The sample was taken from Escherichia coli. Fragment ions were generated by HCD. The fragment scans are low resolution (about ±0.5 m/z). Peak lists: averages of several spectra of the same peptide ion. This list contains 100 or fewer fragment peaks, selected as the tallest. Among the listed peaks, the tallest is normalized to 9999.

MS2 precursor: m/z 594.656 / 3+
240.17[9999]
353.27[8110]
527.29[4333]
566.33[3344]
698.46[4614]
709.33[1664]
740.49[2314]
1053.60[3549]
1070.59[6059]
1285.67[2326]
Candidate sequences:
1. AALQISQSGQTC[Carbamidomethyl]ALL[Label:13C(6)]SK 0.60
2. another sequence or form 0.40
Interpreted peaks:
353.27  y3
566.33  b6-H2O
1070.59  y10
1285.67  y12